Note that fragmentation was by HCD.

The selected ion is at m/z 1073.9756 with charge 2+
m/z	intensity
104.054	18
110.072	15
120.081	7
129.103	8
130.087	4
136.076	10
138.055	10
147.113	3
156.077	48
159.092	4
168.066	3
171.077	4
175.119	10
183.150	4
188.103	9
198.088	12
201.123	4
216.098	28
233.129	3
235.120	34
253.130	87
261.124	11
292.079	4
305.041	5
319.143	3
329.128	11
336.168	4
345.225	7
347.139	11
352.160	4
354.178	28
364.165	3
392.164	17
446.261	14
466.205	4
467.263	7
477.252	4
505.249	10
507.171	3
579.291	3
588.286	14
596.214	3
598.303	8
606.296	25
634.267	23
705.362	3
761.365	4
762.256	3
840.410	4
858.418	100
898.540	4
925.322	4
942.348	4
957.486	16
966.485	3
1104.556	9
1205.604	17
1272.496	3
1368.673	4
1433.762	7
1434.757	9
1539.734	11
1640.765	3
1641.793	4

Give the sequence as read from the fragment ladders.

Neutral mass 2145.937 Da (precursor m/z 1073.9756, 2+).

Start at 19.018 (water plus a proton) and follow the y series from the C-terminus:
y1 156.077: +137.059 = H
y2 253.130: +97.053 = P
y3 354.178: +101.048 = T
y4 467.263: +113.085 = L/I
y5 598.303: +131.040 = M
y6 761.365: +163.062 = Y
y7 858.418: +97.053 = P
y8 957.486: +99.068 = V
y9 1104.556: +147.070 = F
y10 1205.604: +101.048 = T
y11 1368.673: +163.069 = Y
y13 1539.734: +171.061 = a gap that could be G + N
From the final y ion to the full peptide (MH+): 607.21 = a stretch that the mass alone does not identify

b series read N-terminus first; origin at a proton (1.007):
b2 216.098: +215.091 = a gap that could be N + T, or Q + S
b3 347.139: +131.041 = M
b4 507.171: +160.032 = C(+57.02)
b(n) 942.348: +435.177 = a stretch that the mass alone does not identify

Joining the ladders at b 507.171 and y 1539.734: 101.05 = T

The steps fix [215.091]MC[Carbamidomethyl]T[171.061]YTFVPYMLTPH, where a mass stands for residues that they leave open. L stands for leucine or isoleucine, which have the same mass.

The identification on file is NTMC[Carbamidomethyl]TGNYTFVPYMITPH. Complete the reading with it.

NT accounts for the 215.091 gap (calc. 215.091).
GN accounts for the 171.061 gap (calc. 171.064).
Calculated mass 2145.932 Da; observed 2145.937 Da.

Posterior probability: 0.99
Annotated peaks: 156.077 = y1; 253.130 = y2; 354.178 = y3; 467.263 = y4; 598.303 = y5; 761.365 = y6; 858.418 = y7; 957.486 = y8; 1104.556 = y9; 1205.604 = y10; 1368.673 = y11; 1539.734 = y13; 216.098 = b2; 347.139 = b3; 507.171 = b4; 942.348 = b8; 235.120 = y2-H2O; 336.168 = y3-H2O; 840.410 = y7-H2O; 198.088 = b2-H2O; 329.128 = b3-H2O; 762.256 = b7-NH3; 925.322 = b8-NH3; 1272.496 = b11-NH3; 188.103 = a2; 319.143 = a3; 233.129 = int PY-CO; 261.124 = int PY; 292.079 = int MC[Carbamidomethyl]; 392.164 = int PYM; 505.249 = int PYMI; 606.296 = int PYMIT; 104.054 = Imm-M; 110.072 = Imm-H; 120.081 = Imm-F; 136.076 = Imm-Y